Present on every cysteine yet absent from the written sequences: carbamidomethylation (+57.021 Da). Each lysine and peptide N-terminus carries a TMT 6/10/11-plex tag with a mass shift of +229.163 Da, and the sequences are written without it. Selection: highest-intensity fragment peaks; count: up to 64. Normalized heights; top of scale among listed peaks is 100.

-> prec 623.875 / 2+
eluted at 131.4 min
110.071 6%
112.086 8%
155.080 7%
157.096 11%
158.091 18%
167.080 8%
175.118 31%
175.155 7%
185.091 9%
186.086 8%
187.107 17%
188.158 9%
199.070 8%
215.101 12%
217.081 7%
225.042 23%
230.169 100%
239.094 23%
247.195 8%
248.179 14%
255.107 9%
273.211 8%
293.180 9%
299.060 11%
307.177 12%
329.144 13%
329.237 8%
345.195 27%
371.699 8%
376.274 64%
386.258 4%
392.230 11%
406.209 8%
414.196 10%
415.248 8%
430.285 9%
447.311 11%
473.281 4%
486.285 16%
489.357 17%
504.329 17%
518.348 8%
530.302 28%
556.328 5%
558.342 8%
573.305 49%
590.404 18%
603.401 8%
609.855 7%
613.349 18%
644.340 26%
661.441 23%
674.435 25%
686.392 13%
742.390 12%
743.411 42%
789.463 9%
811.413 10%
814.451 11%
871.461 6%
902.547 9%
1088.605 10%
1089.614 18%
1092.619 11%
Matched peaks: cleaved tag at 230.169 | y1 at 376.274 | b3 at 573.305 | b5 at 743.411 | b1 at 345.195 | b4 at 644.340 | y4 at 674.435 | y2 at 504.329 | DAVQ internal at 414.196 | a2 at 430.285 | y6 at 902.547 | y5 at 789.463 | y3 at 603.401 | b6 at 871.461
Proposed peptide: DLDAVQK, confident, 99%
Formula: C49[13C]8H97N11[15N]2O17
Monoisotopic mass: 1245.7334 Da
Matched intensity: 40%
Bond coverage: 6 of 6
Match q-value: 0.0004
Precursor neutral mass: 1245.735 Da

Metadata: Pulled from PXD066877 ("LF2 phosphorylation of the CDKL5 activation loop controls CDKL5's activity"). The sample material stems from Chlamydomonas reinhardtii. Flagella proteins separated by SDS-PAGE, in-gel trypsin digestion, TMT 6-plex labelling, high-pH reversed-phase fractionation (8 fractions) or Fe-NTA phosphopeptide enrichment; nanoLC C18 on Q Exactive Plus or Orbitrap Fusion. The sample: method: TMT 6-plex, Q Exactive Plus. The enzyme used for digestion was trypsin. Fragmented using HCD.